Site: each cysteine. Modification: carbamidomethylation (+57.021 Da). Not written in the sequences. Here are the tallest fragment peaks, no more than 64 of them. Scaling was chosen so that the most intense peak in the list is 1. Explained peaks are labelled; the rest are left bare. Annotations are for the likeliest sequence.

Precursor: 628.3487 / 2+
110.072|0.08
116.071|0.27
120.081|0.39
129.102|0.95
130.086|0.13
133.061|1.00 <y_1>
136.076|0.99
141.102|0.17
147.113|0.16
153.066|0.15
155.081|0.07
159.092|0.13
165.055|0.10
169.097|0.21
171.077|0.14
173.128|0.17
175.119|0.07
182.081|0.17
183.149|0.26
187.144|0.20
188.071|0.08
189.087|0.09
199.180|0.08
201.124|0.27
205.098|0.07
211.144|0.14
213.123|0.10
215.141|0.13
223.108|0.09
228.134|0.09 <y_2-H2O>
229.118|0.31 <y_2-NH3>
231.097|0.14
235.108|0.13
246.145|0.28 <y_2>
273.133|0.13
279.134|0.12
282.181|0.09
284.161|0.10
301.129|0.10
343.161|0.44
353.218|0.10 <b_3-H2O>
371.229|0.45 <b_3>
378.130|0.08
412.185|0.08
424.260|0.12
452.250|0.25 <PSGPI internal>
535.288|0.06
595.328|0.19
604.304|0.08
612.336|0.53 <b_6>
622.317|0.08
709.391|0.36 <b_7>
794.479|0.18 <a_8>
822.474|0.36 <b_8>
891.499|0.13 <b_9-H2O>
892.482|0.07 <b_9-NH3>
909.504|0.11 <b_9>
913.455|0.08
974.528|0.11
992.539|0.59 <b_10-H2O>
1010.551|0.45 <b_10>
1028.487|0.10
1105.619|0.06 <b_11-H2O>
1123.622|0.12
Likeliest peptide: KLEPSGPISTIN
Match confidence: 99%
Formula: C55H94N14O19
Explained intensity: 39%
Bond coverage: 7 of 11
Measured neutral mass: 1254.683 Da
Residues the ladder does not order: K1-E3, P4-G6

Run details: The specimen is from Mus musculus. The sample: material: testis; genotype: wild type; time: adult; extract: immunoprecipitate. Proteins were proteolysed with trypsin. Instrument = Q Exactive. These are deconvoluted peaks, so an ion of higher charge, the precursor included, can appear at its 1+ m/z.